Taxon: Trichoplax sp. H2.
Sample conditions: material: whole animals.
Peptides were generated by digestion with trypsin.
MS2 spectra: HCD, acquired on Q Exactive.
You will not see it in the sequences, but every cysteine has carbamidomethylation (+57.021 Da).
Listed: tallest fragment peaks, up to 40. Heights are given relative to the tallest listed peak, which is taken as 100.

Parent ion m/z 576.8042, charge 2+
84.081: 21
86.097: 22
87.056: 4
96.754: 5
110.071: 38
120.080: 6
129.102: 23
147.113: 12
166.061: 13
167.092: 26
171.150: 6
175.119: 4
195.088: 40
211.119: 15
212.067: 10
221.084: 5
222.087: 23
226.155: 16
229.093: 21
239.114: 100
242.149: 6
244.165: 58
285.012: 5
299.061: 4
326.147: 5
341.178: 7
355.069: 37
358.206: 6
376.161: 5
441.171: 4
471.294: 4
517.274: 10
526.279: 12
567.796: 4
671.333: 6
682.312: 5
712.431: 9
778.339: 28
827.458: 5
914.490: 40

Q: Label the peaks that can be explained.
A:
* 84.081 = imm(K-NH3)
* 86.097 = imm(L/I)
* 87.056 = imm(N)
* 110.071 = imm(H)
* 129.102 = y1-H2O
* 147.113 = y1
* 211.119 = a2
* 226.155 = y2-H2O
* 239.114 = b2
* 242.149 = int IQ
* 244.165 = y2
* 326.147 = b3
* 341.178 = y3-NH3
* 358.206 = y3
* 441.171 = b4
* 471.294 = y4
* 517.274 = y9-H2O++
* 526.279 = y9++
* 567.796 = parent-H2O++
* 682.312 = b6
* 712.431 = y6
* 827.458 = y7
* 914.490 = y8

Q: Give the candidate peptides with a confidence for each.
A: THSDIQLNPK - firm, 99%